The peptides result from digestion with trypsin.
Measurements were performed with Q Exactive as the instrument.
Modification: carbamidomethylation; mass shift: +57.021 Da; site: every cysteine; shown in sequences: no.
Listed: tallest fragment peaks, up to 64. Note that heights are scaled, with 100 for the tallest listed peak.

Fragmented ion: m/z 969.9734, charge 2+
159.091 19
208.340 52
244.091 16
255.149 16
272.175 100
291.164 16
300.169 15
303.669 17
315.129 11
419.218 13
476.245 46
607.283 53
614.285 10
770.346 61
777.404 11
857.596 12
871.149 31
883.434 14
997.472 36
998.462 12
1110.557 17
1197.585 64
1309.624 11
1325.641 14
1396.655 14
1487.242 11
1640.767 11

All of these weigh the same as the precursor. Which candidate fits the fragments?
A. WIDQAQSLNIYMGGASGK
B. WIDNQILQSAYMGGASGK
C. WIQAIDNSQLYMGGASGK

Answer: A
Matched fragment ions of the b and y series: 12 for A, 6 for B and 7 for C.

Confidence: very strong, 99%
Annotated peaks: 159.09: Imm-W | 244.09: DQ internal | 272.18: a2 | 291.16: y3 | 300.17: b2 | 315.13: DQA internal | 419.22: y5 | 476.25: y6 | 607.28: y7 | 614.29: b5 | 770.35: y8 | 883.43: y9 | 997.47: y10 | 1110.56: y11 | 1197.59: y12 | 1325.64: y13